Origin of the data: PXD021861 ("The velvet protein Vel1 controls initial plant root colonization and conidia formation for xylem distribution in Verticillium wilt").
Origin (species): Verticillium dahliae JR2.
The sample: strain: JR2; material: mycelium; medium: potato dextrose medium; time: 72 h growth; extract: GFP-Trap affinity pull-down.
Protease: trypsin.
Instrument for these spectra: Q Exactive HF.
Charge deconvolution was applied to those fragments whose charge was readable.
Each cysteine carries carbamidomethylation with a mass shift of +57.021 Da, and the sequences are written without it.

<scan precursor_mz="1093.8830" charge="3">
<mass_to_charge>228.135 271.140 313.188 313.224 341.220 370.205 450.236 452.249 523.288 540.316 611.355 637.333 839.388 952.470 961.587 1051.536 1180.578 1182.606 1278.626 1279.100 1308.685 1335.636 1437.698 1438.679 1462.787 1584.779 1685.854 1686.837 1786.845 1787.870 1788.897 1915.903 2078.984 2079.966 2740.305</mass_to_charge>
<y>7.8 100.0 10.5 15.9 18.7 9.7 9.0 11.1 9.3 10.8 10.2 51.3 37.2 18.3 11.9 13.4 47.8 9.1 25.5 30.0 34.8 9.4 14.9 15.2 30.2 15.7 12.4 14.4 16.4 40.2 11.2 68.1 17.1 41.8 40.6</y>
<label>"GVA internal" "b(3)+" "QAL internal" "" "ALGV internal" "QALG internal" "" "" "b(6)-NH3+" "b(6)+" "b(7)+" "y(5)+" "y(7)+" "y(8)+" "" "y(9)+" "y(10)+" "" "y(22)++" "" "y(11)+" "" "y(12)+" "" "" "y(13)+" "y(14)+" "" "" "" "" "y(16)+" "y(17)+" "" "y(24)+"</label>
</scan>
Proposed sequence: AQALGVAIGSGYLYETTFEKEVISDLYGER, almost certain, 99%
Chemical formula: C148H227N35O49
Calculated monoisotopic mass: 3278.6347 Da
Precursor mass error: -2.3 ppm
Intensity explained: 68%
Cleavages seen: 15 of 29
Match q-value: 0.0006
Source protein: Ketol-acid reductoisomerase, mitochondrial (BJF96_g7234, A0A2J8BXJ1)
Protein positions: 238-267
Organism: Verticillium dahliae
Neutral mass: 3278.627 Da